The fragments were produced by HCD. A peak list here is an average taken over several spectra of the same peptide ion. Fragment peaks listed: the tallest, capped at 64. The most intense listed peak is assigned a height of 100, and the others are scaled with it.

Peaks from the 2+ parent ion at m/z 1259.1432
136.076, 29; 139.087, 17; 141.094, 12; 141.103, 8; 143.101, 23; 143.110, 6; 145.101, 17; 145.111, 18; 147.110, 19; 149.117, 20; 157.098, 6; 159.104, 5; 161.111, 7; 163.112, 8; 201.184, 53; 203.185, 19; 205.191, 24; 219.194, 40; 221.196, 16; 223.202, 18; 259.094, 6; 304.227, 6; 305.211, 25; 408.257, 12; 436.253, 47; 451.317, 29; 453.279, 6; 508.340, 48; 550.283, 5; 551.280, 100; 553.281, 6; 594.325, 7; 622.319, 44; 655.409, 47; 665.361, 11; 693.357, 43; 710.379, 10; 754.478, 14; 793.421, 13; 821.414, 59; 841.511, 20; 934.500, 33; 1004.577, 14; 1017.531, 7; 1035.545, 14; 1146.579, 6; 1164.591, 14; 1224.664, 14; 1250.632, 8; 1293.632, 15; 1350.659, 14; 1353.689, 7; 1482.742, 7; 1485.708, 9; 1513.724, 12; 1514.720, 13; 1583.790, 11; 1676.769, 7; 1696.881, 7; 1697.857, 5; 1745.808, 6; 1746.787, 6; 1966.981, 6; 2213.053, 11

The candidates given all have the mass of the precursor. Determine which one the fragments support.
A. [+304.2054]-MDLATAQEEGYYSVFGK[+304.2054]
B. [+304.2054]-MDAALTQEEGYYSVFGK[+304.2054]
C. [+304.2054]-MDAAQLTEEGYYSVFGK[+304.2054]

C, which is [+304.2054]-MDAAQLTEEGYYSVFGK[+304.2054].

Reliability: 0.99
Annotation: 136.08 imm. Y, 259.09 EE internal, 305.21 tag ion, 408.26 a1, 436.25 b1, 451.32 y1, 508.34 y2, 551.28 b2, 594.33 a3, 622.32 b3, 655.41 y3, 665.36 a4, 693.36 b4, 754.48 y4, 793.42 a5, 821.41 b5, 841.51 y5, 934.50 b6, 1004.58 y6, 1017.53 b7-H2O, 1035.55 b7, 1146.58 b8-H2O, 1164.59 b8, 1224.66 y8, 1250.63 precursor-NH3^2, 1293.63 b9, 1350.66 b10, 1353.69 y9, 1482.74 y10, 1485.71 a11, 1513.72 b11, 1514.72 b11 13C, 1583.79 y11, 1676.77 b12, 1696.88 y12, 1697.86 y12 13C, 1745.81 b13-H2O, 1746.79 b13-NH3